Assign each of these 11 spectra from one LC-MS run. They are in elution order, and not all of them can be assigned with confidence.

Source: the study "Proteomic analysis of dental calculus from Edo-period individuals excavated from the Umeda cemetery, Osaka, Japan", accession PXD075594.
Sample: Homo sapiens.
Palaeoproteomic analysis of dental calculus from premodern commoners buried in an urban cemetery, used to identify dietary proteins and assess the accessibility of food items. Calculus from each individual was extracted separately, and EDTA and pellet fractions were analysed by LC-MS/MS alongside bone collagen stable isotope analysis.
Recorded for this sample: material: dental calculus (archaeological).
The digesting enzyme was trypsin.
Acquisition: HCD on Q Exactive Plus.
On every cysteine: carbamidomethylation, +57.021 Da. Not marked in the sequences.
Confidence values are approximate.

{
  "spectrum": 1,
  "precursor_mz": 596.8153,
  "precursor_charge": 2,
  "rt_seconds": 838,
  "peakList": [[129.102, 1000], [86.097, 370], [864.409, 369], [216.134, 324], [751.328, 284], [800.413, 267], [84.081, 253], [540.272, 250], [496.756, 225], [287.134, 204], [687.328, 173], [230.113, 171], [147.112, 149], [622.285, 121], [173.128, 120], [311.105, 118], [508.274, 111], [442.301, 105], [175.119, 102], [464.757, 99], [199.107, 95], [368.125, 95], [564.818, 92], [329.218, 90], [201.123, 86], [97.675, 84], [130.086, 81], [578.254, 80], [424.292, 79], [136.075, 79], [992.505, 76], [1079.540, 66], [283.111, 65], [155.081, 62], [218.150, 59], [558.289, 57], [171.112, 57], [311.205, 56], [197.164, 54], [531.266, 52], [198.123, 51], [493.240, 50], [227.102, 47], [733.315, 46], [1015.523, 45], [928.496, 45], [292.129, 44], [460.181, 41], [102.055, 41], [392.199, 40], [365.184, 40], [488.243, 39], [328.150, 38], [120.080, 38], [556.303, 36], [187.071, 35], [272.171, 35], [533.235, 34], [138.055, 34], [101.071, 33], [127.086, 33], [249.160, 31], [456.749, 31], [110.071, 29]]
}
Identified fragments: 147.11 -> y1 +K, 218.15 -> y2 +A, 365.18 -> y3 +M(ox), 493.24 -> y4 +Q, 622.29 -> y5 +Q(deam), 751.33 -> y6 +E, 864.41 -> y7 +L, 992.51 -> y8 +K, 496.76 -> y8²⁺, 1079.54 -> y9 +S, 540.27 -> y9²⁺, 201.12 -> b2 +IS, 329.22 -> b3 +K, 442.30 -> b4 +L, 488.24 -> b8²⁺, 129.10 -> y1-H2O, 130.09 -> y1-NH3, 558.29 -> y5-CH4SO, 687.33 -> y6-CH4SO, 733.32 -> y6-H2O, 800.41 -> y7-CH4SO, 464.76 -> y8-CH4SO²⁺, 508.27 -> y9-CH4SO²⁺, 531.27 -> y9-H2O²⁺, 311.21 -> b3-H2O, 424.29 -> b4-H2O, 173.13 -> a2, 564.82 -> precursor-CH4SO²⁺, 84.08 -> immonium K-NH3, 86.10 -> immonium L/I, 101.07 -> immonium Q, 102.06 -> immonium E
Candidates, best first:
* ISKLEQ(deam)QM(ox)AK 95%
* ISKLEQQ(deam)M(ox)AK 5%
Formula: C50H89N13O18S; Matched intensity: 68%; Bonds covered: 9 of 9; Taxon: Homo sapiens

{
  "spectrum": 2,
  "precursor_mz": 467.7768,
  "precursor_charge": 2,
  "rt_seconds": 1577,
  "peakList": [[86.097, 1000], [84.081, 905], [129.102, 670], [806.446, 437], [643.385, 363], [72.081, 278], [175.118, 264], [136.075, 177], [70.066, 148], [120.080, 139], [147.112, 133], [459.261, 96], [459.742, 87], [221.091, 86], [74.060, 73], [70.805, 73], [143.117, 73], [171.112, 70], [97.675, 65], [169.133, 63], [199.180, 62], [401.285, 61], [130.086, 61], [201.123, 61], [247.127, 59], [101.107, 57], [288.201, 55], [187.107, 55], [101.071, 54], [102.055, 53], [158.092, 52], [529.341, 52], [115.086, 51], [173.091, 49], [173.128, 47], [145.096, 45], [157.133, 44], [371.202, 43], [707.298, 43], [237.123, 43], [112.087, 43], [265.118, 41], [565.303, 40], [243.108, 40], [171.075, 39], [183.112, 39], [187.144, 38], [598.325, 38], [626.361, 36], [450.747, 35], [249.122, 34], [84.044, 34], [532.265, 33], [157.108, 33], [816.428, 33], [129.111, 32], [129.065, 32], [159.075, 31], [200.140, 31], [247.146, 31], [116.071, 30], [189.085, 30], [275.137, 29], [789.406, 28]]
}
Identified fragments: 175.12 -> y1 +R, 288.20 -> y2 +L, 401.29 -> y3 +L, 529.34 -> y4 +Q, 643.39 -> y5 +N, 806.45 -> y6 +Y, 157.11 -> y1-H2O, 158.09 -> y1-NH3, 626.36 -> y5-NH3, 275.14 -> b2-NH3, 101.11 -> a1, 459.26 -> precursor-NH3²⁺, 84.04 -> immonium Q-NH3, 84.08 -> immonium K-NH3, 86.10 -> immonium L/I, 101.07 -> immonium Q, 112.09 -> immonium R-NH3, 129.11 -> immonium R, 136.08 -> immonium Y
Candidates, best first:
* KYNQLLR 99%
Formula: C42H71N13O11; Matched intensity: 53%; Bonds covered: 6 of 6; Taxon: Homo sapiens

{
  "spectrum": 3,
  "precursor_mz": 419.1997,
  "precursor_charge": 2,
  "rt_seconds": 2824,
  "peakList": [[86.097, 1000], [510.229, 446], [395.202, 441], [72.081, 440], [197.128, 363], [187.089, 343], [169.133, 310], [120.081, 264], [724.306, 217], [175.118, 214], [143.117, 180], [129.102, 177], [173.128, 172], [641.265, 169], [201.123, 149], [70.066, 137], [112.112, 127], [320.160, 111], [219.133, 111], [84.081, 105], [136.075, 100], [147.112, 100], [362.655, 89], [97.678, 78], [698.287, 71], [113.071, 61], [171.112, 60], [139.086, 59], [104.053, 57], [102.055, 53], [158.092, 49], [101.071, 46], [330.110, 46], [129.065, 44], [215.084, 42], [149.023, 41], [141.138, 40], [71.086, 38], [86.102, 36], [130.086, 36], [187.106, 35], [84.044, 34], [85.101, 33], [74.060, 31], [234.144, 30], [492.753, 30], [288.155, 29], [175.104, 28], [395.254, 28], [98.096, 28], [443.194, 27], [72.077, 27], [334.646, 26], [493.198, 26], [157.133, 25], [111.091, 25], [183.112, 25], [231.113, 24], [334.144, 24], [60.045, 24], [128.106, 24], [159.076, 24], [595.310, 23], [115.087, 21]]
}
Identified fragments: 175.12 -> y1 +R, 395.20 -> y3 +GY, 510.23 -> y4 +D, 641.27 -> y5 +M, 698.29 -> y6 +G, 197.13 -> b2 +(+26)-LG, 443.19 -> b4 +MD, 158.09 -> y1-NH3, 493.20 -> y4-NH3, 112.11 -> a1, 169.13 -> a2, 86.10 -> immonium L/I, 104.05 -> immonium M, 136.08 -> immonium Y
Candidates, best first:
* (+26)-LGMDGYR 75%

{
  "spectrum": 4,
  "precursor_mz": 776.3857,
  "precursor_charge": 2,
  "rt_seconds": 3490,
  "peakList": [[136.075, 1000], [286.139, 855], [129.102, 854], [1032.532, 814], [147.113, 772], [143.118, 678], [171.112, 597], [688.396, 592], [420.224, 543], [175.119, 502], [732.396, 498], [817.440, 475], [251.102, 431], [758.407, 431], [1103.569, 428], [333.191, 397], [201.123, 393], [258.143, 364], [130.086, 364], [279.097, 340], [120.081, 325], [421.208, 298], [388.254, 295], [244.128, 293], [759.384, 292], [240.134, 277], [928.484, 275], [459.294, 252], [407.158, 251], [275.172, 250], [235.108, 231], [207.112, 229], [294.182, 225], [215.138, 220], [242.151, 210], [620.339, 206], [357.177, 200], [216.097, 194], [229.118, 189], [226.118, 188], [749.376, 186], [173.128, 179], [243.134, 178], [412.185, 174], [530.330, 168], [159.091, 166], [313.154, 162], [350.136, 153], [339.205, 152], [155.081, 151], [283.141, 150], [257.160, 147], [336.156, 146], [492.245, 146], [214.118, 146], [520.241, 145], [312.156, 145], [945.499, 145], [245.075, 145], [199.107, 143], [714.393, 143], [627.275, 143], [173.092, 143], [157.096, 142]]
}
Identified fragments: 147.11 -> y1 +K, 275.17 -> y2 +Q, 388.25 -> y3 +L, 459.29 -> y4 +A, 530.33 -> y5 +A, 688.40 -> y7 +GT, 817.44 -> y8 +Q(deam), 945.50 -> y9 +Q, 1032.53 -> y10 +S, 1103.57 -> y11 +A, 171.11 -> b2 +GL, 286.14 -> b3 +D, 520.24 -> b5 +YA, 129.10 -> y1-H2O, 130.09 -> y1-NH3, 257.16 -> y2-H2O, 143.12 -> a2, 258.14 -> a3, 492.25 -> a5, 155.08 -> int TA-H2O, 173.09 -> int TA, 201.12 -> int LD-CO, 207.11 -> int YA-CO, 216.10 -> int SQ, 226.12 -> int TAA-H2O, 229.12 -> int LD, 235.11 -> int YA, 242.15 -> int LQ, 244.13 -> int TAA, 251.10 -> int DY-CO, 279.10 -> int DY, 350.14 -> int DYA, 136.08 -> immonium Y
Candidates, best first:
* GLDYASQQ(deam)GTAALQK 99%
Formula: C66H106N18O25; Matched intensity: 63%; Bonds covered: 12 of 14; Taxon: Homo sapiens

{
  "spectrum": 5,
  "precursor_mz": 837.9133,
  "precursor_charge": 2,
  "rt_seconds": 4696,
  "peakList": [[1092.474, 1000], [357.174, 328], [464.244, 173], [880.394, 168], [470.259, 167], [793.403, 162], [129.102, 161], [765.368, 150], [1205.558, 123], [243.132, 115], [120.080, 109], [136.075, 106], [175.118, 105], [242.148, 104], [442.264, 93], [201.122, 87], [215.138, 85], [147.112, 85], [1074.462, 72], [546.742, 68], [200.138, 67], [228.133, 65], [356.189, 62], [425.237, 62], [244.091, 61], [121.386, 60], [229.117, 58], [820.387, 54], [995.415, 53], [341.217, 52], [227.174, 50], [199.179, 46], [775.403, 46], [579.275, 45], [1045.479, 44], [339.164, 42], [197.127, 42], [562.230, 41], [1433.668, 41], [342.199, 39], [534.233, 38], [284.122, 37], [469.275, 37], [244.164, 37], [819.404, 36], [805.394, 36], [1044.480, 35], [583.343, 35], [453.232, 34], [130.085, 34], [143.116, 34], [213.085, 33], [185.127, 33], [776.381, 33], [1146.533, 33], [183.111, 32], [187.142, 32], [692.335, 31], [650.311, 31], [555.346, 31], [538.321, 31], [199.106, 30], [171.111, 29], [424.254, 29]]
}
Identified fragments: 175.12 -> y1 +R, 464.24 -> y4 +STT, 579.28 -> y5 +D, 765.37 -> y7 +SV, 880.39 -> y8 +D, 995.42 -> y9 +D, 1092.47 -> y10 +P, 546.74 -> y10²⁺, 1205.56 -> y11 +L, 1433.67 -> y13 +N(deam)L, 242.15 -> b2 +IQ, 357.17 -> b3 +N(deam), 470.26 -> b4 +L, 583.34 -> b5 +L, 1074.46 -> y10-H2O, 339.16 -> b3-H2O, 453.23 -> b4-NH3, 442.26 -> a4, 555.35 -> a5, 199.18 -> int LL-CO, 201.12 -> int N(deam)L-CO, 213.09 -> int PD, 227.17 -> int LL, 229.12 -> int N(deam)L, 244.09 -> int QN(deam), 342.20 -> int N(deam)LL
Candidates, best first:
* IQN(deam)LLPDDSVDSTTR 90%
* IQ(deam)NLLPDDSVDSTTR 5%
Formula: C69H115N19O29; Matched intensity: 61%; Bonds covered: 10 of 14; Taxon: Homo sapiens

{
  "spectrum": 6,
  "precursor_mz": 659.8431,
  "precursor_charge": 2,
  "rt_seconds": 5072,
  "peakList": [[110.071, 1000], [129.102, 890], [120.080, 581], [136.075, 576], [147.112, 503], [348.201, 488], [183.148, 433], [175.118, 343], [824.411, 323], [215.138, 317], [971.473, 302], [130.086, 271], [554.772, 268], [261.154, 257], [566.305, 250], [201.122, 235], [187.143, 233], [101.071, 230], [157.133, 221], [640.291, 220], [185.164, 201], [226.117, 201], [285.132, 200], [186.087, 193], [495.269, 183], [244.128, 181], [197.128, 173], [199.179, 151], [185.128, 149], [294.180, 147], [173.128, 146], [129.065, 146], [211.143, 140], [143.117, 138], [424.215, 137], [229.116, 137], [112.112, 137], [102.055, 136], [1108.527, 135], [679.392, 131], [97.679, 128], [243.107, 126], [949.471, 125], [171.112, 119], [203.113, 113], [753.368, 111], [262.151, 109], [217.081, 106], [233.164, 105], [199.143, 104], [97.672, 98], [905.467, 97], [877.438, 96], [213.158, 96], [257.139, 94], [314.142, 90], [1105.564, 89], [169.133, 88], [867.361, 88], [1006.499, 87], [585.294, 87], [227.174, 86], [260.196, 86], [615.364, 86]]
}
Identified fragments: 147.11 -> y1 +K, 261.15 -> y2 +N, 424.22 -> y3 +Y, 640.29 -> y5 +SE, 753.37 -> y6 +I, 824.41 -> y7 +A, 971.47 -> y8 +F, 1108.53 -> y9 +H, 554.77 -> y9²⁺, 211.14 -> b2 +(+26)-AL, 348.20 -> b3 +H, 495.27 -> b4 +F, 566.31 -> b5 +A, 679.39 -> b6 +I, 129.10 -> y1-H2O, 130.09 -> y1-NH3, 244.13 -> y2-NH3, 183.15 -> a2, 157.13 -> int AI-CO, 173.13 -> int IS-CO, 185.13 -> int AI, 201.12 -> int IS, 217.08 -> int SE, 257.14 -> int HF-CO, 285.13 -> int HF, 102.06 -> immonium E, 110.07 -> immonium H, 120.08 -> immonium F, 136.08 -> immonium Y
Candidates, best first:
* (+26)-ALHFAISEYNK 90%
Matched intensity: 64%; Bonds covered: 8 of 10

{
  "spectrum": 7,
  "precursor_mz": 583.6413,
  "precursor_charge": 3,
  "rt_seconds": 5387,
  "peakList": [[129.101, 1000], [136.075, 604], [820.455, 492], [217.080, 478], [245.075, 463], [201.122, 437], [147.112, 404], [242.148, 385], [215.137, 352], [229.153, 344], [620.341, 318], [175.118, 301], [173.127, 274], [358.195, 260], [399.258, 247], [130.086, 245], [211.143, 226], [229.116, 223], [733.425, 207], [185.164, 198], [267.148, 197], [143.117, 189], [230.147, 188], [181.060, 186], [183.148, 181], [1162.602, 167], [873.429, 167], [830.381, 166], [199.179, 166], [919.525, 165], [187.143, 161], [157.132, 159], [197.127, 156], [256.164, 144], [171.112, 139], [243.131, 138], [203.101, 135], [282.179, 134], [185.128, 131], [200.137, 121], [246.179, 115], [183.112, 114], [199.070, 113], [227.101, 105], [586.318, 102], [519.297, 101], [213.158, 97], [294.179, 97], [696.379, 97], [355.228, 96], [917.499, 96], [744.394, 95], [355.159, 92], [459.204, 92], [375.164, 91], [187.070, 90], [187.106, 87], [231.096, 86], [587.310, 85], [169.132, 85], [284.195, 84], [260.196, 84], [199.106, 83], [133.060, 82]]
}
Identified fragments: 147.11 -> y1 +K, 246.18 -> y2 +V, 519.30 -> y4 +CL, 620.34 -> y5 +T, 733.43 -> y6 +L, 820.46 -> y7 +S, 919.53 -> y8 +V, 1162.60 -> y10 +N(deam)Q, 696.38 -> y12²⁺ +TK, 245.08 -> b2 +DE, 459.20 -> b4 +LT, 587.31 -> b5 +K, 830.38 -> b7 +N(deam)Q, 129.10 -> y1-H2O, 130.09 -> y1-NH3, 229.15 -> y2-NH3, 744.39 -> y13-NH3²⁺, 217.08 -> a2
Candidates, best first:
* DELTKN(deam)QVSLTCLVK 60%
* DELTKNQ(deam)VSLTCLVK 40%

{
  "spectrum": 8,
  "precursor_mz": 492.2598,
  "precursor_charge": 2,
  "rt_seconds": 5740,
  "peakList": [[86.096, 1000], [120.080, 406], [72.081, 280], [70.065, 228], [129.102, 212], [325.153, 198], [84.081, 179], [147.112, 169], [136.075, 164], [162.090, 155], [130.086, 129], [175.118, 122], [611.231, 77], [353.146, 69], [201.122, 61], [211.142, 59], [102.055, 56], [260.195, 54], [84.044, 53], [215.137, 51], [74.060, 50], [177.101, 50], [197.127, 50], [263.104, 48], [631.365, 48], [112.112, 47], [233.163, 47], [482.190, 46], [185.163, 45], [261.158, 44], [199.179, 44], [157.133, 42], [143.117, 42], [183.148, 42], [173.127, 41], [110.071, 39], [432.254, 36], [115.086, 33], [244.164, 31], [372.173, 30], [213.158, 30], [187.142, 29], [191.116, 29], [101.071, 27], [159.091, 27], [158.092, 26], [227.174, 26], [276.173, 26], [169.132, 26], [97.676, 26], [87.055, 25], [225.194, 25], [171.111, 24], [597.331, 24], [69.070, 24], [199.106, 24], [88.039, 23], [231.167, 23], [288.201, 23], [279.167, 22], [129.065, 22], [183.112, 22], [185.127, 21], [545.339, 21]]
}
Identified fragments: 147.11 -> y1 +K, 260.20 -> y2 +L, 631.37 -> y5 +EEL, 353.15 -> b2 +(+26)-YY, 482.19 -> b3 +E, 611.23 -> b4 +E, 129.10 -> y1-H2O, 130.09 -> y1-NH3, 162.09 -> a1, 325.15 -> a2, 199.18 -> int LL-CO, 227.17 -> int LL, 372.17 -> int EEL, 84.04 -> immonium E-H2O, 84.08 -> immonium K-NH3, 86.10 -> immonium L/I, 102.06 -> immonium E, 136.08 -> immonium Y
Candidates, best first:
* (+26)-YYEELLK 65%

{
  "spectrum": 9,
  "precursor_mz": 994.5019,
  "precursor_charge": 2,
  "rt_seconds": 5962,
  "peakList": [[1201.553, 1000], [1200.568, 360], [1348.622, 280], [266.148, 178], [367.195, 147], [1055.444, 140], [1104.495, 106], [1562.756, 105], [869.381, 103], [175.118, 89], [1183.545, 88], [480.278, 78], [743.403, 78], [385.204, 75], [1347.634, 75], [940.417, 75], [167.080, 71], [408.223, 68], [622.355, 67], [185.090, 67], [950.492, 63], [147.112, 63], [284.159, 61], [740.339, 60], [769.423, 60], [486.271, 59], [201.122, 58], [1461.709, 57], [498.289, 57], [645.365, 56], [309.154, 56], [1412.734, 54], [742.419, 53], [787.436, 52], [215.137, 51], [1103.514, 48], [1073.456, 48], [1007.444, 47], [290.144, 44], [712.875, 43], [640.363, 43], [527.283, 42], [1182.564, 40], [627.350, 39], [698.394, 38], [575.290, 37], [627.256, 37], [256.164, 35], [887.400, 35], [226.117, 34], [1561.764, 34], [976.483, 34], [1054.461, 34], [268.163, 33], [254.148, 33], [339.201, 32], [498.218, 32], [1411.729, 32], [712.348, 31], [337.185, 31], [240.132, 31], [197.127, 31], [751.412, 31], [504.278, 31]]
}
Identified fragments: 147.11 -> y1 +K, 1007.44 -> y9, 1104.50 -> y10 +P, 1201.55 -> y11 +P, 1348.62 -> y12 +F, 1461.71 -> y13 +L, 1562.76 -> y14 +T, 240.13 -> b3 +AAP, 527.28 -> b6 +SVT, 640.36 -> b7 +L, 787.44 -> b8 +F, 1183.55 -> y11-H2O, 309.15 -> b4-H2O, 408.22 -> b5-H2O, 622.36 -> b7-H2O, 769.42 -> b8-H2O, 167.08 -> int PS-H2O, 185.09 -> int PS, 197.13 -> int TL-H2O, 201.12 -> int VT, 215.14 -> int TL, 266.15 -> int PSV-H2O, 284.16 -> int PSV, 385.20 -> int PSVT, 498.22 -> int PPSSE, 498.29 -> int PSVTL, 627.26 -> int PPSSEE
Candidates, best first:
* AAPSVTLFPPSSEELQ(deam)AN(deam)K 85%
Formula: C88H138N20O32; Matched intensity: 56%; Bonds covered: 8 of 18

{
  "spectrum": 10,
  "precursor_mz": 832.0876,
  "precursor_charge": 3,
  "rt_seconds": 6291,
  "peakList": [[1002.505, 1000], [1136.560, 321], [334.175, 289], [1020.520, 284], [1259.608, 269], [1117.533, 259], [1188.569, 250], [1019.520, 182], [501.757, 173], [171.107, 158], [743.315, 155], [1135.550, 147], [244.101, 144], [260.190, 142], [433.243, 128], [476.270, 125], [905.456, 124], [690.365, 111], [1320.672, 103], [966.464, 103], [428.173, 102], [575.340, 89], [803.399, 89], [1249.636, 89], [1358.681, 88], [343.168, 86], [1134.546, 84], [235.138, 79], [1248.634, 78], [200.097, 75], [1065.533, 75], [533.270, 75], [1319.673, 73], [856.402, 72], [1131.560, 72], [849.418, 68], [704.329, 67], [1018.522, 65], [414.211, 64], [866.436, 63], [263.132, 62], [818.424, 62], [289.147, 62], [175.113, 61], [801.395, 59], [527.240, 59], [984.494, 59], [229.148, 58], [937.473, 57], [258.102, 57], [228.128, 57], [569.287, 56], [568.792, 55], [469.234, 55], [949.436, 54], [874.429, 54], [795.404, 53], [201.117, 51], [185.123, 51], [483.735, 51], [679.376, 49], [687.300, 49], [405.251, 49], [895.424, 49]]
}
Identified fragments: no ion series assigned
Candidates, best first: none found

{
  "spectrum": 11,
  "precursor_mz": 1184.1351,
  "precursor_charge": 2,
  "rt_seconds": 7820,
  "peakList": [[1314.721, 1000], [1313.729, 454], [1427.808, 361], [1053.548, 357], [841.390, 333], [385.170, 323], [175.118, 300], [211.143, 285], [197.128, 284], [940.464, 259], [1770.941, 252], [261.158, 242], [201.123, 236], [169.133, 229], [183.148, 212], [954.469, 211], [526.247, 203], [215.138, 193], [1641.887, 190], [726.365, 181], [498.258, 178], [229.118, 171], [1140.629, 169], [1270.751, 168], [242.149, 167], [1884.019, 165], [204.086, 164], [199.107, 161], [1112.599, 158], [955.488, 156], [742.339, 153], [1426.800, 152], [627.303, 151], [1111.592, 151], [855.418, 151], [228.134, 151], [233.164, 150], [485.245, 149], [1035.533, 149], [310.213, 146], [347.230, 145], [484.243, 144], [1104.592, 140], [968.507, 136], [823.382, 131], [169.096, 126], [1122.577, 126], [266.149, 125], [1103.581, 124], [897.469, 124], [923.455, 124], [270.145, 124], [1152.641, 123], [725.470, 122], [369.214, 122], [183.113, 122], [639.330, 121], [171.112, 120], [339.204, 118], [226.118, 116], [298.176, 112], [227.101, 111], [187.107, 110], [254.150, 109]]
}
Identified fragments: 347.23 -> y3 +LSK, 1104.59 -> y10, 1314.72 -> y12 +PL, 1427.81 -> y13 +L, 1641.89 -> y15 +DV, 1770.94 -> y16 +E, 1884.02 -> y17 +L, 1035.53 -> y19²⁺ +AD, 197.13 -> b2 +VP, 298.18 -> b3 +T, 369.21 -> b4 +A, 484.24 -> b5 +D, 726.37 -> b7 +LE, 841.39 -> b8 +D, 940.46 -> b9 +V, 1053.55 -> b10 +L, 823.38 -> b8-H2O, 169.13 -> a2, 270.15 -> int PTA, 310.21 -> int VLP, 385.17 -> int PTAD, 498.26 -> int PTADL, 627.30 -> int PTADLE
Candidates, best first:
* VPTADLEDVLPLAEDITN(deam)ILSK 80%